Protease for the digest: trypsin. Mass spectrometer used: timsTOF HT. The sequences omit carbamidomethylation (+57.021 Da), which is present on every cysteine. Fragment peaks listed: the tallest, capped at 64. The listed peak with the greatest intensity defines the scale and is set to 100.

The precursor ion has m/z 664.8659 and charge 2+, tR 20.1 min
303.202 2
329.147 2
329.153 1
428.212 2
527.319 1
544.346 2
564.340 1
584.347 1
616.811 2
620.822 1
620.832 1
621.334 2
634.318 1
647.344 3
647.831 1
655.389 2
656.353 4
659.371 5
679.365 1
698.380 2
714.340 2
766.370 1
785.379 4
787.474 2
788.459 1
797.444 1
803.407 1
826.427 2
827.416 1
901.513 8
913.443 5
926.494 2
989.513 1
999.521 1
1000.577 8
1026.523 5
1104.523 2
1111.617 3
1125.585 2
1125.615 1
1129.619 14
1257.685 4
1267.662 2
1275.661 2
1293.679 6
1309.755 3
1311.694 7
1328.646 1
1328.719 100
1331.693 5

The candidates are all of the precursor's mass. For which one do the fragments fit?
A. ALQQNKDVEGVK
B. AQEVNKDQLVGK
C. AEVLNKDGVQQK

Answer: B
Matched b and y ion counts: 3 for A, 14 for B and 4 for C.

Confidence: 99%
What each peak is:
ion	m/z
precursor	1328.719
y10	1129.619
y8	901.513
y9	1000.577
b9	1026.523
b8	913.443
y6	659.371
b7	785.379
precursor-NH3++	656.353
y11	1257.685
y10-H2O	1111.617
b10	1125.585
b4	428.212
y5	544.346
y3	303.202
b3	329.147
y11-NH3++ M+1	621.334
y7	787.474
y11-NH3++	620.832
y5-NH3	527.319